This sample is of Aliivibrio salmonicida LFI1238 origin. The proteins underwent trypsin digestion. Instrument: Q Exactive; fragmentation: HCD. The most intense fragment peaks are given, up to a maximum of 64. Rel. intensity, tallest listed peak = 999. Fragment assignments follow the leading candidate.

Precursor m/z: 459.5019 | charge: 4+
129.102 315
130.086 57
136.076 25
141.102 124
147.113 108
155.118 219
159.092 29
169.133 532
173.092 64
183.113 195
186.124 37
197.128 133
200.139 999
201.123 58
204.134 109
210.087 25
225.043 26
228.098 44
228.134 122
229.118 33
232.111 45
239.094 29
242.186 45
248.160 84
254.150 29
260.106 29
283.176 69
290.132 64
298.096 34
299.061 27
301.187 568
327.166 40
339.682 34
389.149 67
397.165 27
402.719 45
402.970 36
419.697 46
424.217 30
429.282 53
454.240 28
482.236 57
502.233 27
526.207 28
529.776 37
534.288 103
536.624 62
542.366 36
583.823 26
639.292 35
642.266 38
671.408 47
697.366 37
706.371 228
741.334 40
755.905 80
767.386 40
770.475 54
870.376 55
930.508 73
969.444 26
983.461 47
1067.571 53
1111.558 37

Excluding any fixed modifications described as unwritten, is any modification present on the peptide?
Yes; carbamidomethylation on C10.

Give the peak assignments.
147.113 y1 +K; 204.134 y2 +G; 301.187 y3 +P; 429.282 y4 +K; 542.366 y5 +L; 671.408 y6 +E; 770.475 y7 +V; 930.508 y8 +C(+57.02); 1067.571 y9 +H; 534.288 y9^2; 583.823 y10^2 +V; 706.371 y13^2 +GST; 755.905 y14^2 +V; 536.624 y15^3 +P; 402.719 y15^4; 228.134 b2 +NI; 129.102 y1-H2O; 130.086 y1-NH3; 186.124 y2-H2O; 283.176 y3-H2O; 697.366 y13-H2O^2; 200.139 a2; 169.133 int PV-CO; 183.113 int TV-H2O; 197.128 int PV; 201.123 int TV; 229.118 int VE; 232.111 int C(+57.02)V-CO; 242.186 int LK; 254.150 int PVG; 260.106 int C(+57.02)V; 298.096 int HC(+57.02); 389.149 int C(+57.02)VE; 397.165 int VHC(+57.02); 502.233 int C(+57.02)VEL; 526.207 int HC(+57.02)VE; 402.970 y15^4 M+1

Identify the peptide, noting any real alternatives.
NIPVGSTVHC(+57.02)VELKPGK (confidence 99%)